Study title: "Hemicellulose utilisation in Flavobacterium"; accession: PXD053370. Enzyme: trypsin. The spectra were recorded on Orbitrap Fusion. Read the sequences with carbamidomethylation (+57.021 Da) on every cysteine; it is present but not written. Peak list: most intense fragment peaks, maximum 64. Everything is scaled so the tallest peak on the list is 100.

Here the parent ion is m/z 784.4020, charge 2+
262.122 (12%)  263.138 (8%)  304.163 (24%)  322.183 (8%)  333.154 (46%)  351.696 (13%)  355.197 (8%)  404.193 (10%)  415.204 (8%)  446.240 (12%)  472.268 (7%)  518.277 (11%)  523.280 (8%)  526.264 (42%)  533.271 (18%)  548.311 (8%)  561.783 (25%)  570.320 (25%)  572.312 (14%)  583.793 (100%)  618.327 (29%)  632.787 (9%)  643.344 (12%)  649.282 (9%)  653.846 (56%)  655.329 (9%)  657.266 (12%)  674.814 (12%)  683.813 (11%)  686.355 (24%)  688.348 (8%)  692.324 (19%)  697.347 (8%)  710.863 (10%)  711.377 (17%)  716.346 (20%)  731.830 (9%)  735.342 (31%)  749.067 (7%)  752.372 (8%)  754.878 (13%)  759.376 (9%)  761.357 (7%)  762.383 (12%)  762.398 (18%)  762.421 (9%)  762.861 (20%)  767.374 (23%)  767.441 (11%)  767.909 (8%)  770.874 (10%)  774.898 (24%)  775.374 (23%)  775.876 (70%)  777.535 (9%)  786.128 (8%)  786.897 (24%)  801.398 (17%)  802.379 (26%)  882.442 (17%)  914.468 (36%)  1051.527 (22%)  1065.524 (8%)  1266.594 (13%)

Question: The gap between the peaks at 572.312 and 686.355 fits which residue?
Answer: The gap is 114.043, which matches asparagine (N), residue mass 114.043.

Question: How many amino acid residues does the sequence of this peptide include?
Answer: A total of 14 residues.

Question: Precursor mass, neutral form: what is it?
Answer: It comes to 1566.789 Da, via (m/z − 1.00728) × 2.

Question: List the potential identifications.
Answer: FNALAHLDNPKGDR 99%

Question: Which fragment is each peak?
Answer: 262.122: b2 | 333.154: b3 | 446.240: b4 | 526.264: y9++ | 561.783: y10++ | 572.312: y5 | 618.327: y11++ | 653.846: y12++ | 686.355: y6 | 688.348: b13-H2O++ | 697.347: b13++ | 710.863: y13++ | 775.876: prec-NH3++ | 882.442: b8 | 914.468: y8 | 1051.527: y9